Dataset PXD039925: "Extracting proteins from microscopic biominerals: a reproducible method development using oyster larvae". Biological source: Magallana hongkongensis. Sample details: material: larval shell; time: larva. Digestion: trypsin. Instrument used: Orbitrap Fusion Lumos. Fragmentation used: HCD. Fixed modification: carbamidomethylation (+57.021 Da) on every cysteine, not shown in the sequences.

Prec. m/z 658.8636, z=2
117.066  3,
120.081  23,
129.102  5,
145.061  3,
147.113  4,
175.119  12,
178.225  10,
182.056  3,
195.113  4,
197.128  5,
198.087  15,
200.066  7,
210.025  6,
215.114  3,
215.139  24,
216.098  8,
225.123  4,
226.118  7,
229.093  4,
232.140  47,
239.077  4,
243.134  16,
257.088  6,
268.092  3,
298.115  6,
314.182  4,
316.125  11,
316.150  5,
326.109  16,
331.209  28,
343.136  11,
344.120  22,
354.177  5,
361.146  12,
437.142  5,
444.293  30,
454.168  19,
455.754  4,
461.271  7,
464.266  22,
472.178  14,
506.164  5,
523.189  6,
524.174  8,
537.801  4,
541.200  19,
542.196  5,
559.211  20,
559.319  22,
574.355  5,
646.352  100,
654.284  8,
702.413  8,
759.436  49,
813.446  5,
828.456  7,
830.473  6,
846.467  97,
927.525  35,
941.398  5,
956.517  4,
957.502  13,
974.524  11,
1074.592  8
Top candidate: EIFPQQLGGSLK (confidence 99%)
Calculated mass: 1315.7136 Da; Intensity explained: 20%; Bonds covered: 7 of 11; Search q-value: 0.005
Ions assigned: {"y1": 147.11, "y5": 461.27, "y6": 574.36, "y7": 702.41, "y8": 830.47, "y9": 927.53, "y9 2+": 464.27, "y10": 1074.59, "y10 2+": 537.80, "b2": 243.13, "y1-H2O": 129.10, "y8-NH3": 813.45, "y9-NH3 2+": 455.75, "b2-H2O": 225.12, "a2": 215.14, "imm. F": 120.08}